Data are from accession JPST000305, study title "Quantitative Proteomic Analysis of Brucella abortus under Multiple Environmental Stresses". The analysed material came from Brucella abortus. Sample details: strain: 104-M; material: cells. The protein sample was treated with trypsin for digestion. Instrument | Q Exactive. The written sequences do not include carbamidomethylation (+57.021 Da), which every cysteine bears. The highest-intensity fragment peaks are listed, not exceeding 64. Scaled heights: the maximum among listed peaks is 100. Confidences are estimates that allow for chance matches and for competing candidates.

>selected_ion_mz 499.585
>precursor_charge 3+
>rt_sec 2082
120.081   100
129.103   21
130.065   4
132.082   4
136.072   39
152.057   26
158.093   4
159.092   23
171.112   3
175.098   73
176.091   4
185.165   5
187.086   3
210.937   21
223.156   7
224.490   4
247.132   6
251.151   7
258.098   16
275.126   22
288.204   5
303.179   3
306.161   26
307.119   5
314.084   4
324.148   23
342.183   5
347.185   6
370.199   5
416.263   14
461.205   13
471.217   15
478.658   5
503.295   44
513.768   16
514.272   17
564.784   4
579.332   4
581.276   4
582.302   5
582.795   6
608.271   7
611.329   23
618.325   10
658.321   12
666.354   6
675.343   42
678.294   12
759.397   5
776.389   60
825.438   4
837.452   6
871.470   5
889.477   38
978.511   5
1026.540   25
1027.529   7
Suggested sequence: FWHHLTGDSQLR - high, 99%
Calculated mass: 1495.7320 Da
Backbone bonds with an ion: 9 of 11
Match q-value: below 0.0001
Protein: L-fuconate dehydratase (BruAb1_0240, Q57FD7)
Location: 88-99
Measured neutral mass: 1495.733 Da
Order not fixed by the main ion series: F1-W2, L11-R12
Assigned peaks: 288.204 -> y2; 416.263 -> y3; 503.295 -> y4; 618.325 -> y5; 675.343 -> y6; 776.389 -> y7; 889.477 -> y8; 1026.540 -> y9; 513.768 -> y9²⁺; 582.302 -> y10²⁺; 471.217 -> b3; 608.271 -> b4; 158.093 -> y1-NH3; 658.321 -> y6-NH3; 871.470 -> y8-H2O; 306.161 -> a2; 223.156 -> int(HL-CO); 247.132 -> int(HH-CO); 251.151 -> int(HL); 275.126 -> int(HH); 324.148 -> int(WH); 461.205 -> int(WHH); 120.081 -> imm(F); 159.092 -> imm(W); 514.272 -> y9²⁺+i